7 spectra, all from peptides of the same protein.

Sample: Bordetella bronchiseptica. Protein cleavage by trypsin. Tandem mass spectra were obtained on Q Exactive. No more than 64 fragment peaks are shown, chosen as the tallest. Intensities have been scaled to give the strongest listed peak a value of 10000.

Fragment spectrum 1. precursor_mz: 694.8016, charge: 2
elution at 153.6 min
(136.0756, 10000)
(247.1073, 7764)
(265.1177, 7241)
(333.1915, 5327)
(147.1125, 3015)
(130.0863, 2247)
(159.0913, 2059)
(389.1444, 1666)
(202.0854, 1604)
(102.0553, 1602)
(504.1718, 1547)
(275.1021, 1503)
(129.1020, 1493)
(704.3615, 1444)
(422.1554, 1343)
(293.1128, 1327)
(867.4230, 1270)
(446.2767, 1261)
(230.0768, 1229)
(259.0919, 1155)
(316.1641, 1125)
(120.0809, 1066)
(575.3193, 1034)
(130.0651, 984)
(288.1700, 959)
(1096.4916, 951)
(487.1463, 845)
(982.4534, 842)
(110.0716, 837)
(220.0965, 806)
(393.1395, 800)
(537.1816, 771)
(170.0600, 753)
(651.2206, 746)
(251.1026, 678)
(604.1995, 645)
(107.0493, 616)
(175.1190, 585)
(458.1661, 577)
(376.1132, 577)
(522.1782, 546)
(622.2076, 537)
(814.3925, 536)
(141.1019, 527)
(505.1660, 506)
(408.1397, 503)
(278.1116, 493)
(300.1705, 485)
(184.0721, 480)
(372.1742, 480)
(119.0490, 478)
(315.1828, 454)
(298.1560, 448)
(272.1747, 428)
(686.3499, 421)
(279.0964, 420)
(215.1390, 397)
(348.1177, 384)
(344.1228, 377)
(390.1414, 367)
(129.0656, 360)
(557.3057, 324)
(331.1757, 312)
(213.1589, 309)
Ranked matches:
1. EYNDYEEIWK [99%]
Marked peaks: immonium Y 136.0756, a2 265.1177, y2 333.1915, y1 147.1125, y1-NH3 130.0863, immonium W 159.0913, b3-H2O 389.1444, a1 102.0553, b4-H2O 504.1718, b2-H2O 275.1021, y1-H2O 129.1020, y5 704.3615, internal-YEE 422.1554, b2 293.1128, y6 867.4230, y3 446.2767, internal-ND 230.0768, internal-EE 259.0919, y2-NH3 316.1641, y4 575.3193, y8 1096.4916, y7 982.4534, internal-YND 393.1395, internal-DYEE 537.1816, internal-DY-CO 251.1026, b4 522.1782, internal-DYE 408.1397, internal-YN 278.1116, internal-IW 300.1705, internal-EEI 372.1742, y2-H2O 315.1828, internal-IW-CO 272.1747, y5-H2O 686.3499, internal-DY 279.0964, y4-H2O 557.3057

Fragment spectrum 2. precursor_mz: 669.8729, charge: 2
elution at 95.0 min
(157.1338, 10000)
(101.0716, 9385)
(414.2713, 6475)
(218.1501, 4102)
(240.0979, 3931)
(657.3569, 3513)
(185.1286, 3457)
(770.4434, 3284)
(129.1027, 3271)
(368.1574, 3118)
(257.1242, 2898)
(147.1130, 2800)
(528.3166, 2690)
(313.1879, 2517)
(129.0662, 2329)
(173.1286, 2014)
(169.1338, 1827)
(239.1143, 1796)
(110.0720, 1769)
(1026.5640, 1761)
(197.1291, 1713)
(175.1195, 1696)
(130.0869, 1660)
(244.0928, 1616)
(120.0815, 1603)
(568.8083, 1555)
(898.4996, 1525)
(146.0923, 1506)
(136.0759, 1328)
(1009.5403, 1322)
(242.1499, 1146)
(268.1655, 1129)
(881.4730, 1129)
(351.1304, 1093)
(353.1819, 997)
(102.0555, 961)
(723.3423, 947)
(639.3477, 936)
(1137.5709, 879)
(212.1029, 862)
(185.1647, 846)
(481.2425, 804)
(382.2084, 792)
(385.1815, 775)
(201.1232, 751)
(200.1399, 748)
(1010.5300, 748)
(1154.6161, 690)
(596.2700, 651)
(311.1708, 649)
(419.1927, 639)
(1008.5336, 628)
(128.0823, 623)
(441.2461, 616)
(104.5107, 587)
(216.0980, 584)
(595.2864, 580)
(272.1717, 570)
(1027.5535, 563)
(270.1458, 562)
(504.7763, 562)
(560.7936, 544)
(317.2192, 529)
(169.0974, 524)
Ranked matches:
1. AIQQQIENPVAK [99%]
Marked peaks: a2 157.1338, immonium Q 101.0716, y4 414.2713, y2 218.1501, y6 657.3569, b2 185.1286, y7 770.4434, y1-H2O 129.1027, internal-QQ 257.1242, y1 147.1130, y5 528.3166, b3 313.1879, internal-PV-CO 169.1338, y9 1026.5640, internal-PV 197.1291, y1-NH3 130.0869, internal-EN 244.0928, y10-H2O++ 568.8083, y8 898.4996, y9-NH3 1009.5403, internal-IQ 242.1499, internal-PVA 268.1655, y8-NH3 881.4730, immonium E 102.0555, y6-H2O 639.3477, internal-NP 212.1029, internal-NPVA 382.2084, internal-QQQ 385.1815, y2-NH3 201.1232, y2-H2O 200.1399, y10 1154.6161, internal-NPV 311.1708, b4 441.2461, internal-EN-CO 216.0980, y9-H2O++ 504.7763, y3 317.2192

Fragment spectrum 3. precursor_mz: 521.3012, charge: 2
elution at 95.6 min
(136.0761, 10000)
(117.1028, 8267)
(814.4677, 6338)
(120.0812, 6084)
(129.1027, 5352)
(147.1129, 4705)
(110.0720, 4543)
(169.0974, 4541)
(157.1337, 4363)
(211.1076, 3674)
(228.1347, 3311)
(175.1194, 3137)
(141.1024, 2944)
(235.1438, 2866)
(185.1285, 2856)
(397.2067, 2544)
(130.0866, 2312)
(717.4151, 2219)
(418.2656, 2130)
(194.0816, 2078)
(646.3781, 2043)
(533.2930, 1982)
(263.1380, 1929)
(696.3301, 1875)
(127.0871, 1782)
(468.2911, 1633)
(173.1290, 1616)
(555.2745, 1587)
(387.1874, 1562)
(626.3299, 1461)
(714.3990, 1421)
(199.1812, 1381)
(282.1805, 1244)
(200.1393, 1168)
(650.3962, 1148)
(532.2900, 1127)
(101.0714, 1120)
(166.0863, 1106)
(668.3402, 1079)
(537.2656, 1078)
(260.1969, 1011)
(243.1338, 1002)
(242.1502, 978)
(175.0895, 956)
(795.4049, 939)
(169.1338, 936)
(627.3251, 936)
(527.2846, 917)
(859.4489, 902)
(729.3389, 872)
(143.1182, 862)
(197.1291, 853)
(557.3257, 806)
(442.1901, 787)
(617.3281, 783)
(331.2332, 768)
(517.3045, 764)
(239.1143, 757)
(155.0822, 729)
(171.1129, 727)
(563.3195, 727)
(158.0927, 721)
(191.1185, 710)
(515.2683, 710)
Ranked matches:
1. VQPAIDSALK [99%]
Marked peaks: y8 814.4677, y1-H2O 129.1027, y1 147.1129, b2-NH3 211.1076, b2 228.1347, internal-PAID 397.2067, y1-NH3 130.0866, y7 717.4151, y4 418.2656, y6 646.3781, y5 533.2930, internal-PAIDSA 555.2745, internal-AIDS 387.1874, internal-PAI 282.1805, a2 200.1393, immonium Q 101.0714, y2 260.1969, y3 331.2332

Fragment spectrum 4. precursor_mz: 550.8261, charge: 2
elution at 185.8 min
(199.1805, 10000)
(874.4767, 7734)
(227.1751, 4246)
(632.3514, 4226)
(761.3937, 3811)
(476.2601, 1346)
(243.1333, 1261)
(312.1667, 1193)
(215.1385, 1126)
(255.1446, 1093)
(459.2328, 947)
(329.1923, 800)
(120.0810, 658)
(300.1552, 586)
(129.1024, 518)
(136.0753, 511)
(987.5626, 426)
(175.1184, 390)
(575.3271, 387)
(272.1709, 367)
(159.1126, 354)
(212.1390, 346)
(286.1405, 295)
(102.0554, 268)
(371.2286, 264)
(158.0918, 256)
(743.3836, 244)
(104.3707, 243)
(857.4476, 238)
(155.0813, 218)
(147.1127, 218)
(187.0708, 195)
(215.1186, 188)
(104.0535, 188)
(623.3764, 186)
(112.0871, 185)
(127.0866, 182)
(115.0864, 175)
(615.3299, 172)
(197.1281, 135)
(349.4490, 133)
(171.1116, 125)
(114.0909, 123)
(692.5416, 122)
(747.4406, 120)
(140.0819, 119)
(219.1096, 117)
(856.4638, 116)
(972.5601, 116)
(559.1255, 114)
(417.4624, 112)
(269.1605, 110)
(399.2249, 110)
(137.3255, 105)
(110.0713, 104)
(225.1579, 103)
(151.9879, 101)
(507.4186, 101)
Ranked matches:
1. LILEGVFGPR [99%]
Marked peaks: a2 199.1805, y8 874.4767, b2 227.1751, y6 632.3514, y7 761.3937, y4 476.2601, internal-LE 243.1333, y3-NH3 312.1667, internal-LE-CO 215.1385, y2-NH3 255.1446, y4-NH3 459.2328, y3 329.1923, immonium F 120.0810, internal-LEG 300.1552, y9 987.5626, y1 175.1184, y5 575.3271, y2 272.1709, internal-EGV 286.1405, immonium E 102.0554, y1-NH3 158.0918, y7-H2O 743.3836, y8-NH3 857.4476, internal-GP 155.0813, internal-EG 187.0708, immonium R-NH3 112.0871, internal-GP-CO 127.0866, y6-NH3 615.3299, y8-H2O 856.4638, internal-LEGV 399.2249

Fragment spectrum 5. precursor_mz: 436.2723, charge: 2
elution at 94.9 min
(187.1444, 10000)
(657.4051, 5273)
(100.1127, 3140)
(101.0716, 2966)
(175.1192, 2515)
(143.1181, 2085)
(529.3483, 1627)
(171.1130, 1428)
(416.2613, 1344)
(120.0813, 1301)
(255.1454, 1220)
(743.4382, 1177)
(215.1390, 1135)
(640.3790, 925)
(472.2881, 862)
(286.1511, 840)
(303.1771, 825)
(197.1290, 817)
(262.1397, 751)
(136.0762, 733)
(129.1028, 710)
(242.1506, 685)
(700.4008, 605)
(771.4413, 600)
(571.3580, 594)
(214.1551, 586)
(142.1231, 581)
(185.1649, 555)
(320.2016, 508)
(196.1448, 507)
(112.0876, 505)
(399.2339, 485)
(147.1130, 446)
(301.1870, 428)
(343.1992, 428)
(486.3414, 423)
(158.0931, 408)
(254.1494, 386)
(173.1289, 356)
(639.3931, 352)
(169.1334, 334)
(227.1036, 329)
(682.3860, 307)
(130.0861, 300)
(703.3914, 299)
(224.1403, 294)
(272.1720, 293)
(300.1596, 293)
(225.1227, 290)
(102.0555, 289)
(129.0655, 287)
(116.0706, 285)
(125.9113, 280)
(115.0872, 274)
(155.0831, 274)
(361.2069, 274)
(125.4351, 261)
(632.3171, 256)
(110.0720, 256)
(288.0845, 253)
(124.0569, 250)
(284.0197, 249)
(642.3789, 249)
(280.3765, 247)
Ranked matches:
1. TIQILQR [99%]
Marked peaks: a2 187.1444, y5 657.4051, immonium Q 101.0716, y1 175.1192, y4 529.3483, y3 416.2613, b2 215.1390, y5-NH3 640.3790, y2-NH3 286.1511, y2 303.1771, b2-H2O 197.1290, internal-IQ 242.1506, internal-IQ-CO 214.1551, immonium R-NH3 112.0876, y3-NH3 399.2339, b3 343.1992, y1-NH3 158.0931

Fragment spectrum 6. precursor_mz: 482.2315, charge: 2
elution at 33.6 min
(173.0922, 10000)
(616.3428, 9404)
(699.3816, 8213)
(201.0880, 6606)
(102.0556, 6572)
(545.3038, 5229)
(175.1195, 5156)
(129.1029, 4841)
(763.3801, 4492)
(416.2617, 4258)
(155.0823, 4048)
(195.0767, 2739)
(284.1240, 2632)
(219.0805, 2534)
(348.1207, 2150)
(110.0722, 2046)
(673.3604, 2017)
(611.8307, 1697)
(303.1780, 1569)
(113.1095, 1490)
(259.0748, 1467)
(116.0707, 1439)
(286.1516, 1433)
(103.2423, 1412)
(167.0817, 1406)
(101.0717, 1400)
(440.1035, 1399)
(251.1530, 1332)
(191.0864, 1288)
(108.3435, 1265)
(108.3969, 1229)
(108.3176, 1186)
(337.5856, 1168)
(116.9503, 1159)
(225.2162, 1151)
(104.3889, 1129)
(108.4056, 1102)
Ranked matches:
1. AEM(ox)AELQR [99%]
Marked peaks: a2 173.0922, y5 616.3428, y6-CH4SO 699.3816, b2 201.0880, immonium E 102.0556, y4 545.3038, y1 175.1195, y6 763.3801, y3 416.2617, b3-CH4SO 284.1240, internal-M(ox)A 219.0805, b3 348.1207, y2 303.1780, y2-NH3 286.1516, immonium Q 101.0717, internal-M(ox)A-CO 191.0864

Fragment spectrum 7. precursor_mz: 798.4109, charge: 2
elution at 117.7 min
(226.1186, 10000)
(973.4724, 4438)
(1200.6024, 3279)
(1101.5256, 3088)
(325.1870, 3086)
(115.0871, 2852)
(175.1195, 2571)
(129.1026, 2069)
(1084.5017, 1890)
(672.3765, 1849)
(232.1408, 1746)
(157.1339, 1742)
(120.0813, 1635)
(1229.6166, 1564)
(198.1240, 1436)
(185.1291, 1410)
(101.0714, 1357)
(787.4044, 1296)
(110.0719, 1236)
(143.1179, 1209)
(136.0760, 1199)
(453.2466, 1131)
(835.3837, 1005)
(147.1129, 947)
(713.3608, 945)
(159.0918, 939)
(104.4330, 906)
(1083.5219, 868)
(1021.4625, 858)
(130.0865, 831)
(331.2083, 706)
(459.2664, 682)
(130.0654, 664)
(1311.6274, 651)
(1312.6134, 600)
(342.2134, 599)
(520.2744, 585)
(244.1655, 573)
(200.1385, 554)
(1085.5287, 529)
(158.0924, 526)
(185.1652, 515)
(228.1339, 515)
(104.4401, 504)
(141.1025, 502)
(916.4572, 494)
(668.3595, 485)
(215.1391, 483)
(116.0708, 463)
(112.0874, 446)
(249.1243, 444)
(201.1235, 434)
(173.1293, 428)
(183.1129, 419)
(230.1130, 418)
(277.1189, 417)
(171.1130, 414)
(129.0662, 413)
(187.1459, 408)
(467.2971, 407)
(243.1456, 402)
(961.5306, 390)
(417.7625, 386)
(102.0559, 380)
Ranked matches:
1. GLPQVQGEDNVQVGR [99%]
Marked peaks: y9 973.4724, y11 1200.6024, y10 1101.5256, internal-PQV 325.1870, y1 175.1195, y10-NH3 1084.5017, y6 672.3765, y2 232.1408, immonium Q 101.0714, y7 787.4044, a2 143.1179, internal-PQVQ 453.2466, y13++ 713.3608, y10-H2O 1083.5219, b10-NH3 1021.4625, y3 331.2083, y4 459.2664, y12-NH3 1311.6274, y1-NH3 158.0924, y8 916.4572, immonium R-NH3 112.0874, b2 171.1130, immonium E 102.0559

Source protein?
Chaperone protein ClpB (clpB, Q7WHB6).

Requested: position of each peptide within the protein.
VQPAIDSALK (60-69), GLPQVQGEDNVQVGR (70-84), TIQILQR (189-195), EYNDYEEIWK (453-462), AEMAELQR (483-490), AIQQQIENPVAK (825-836), LILEGVFGPR (837-846).

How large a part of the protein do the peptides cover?
72 of 865 residues; coverage 8%.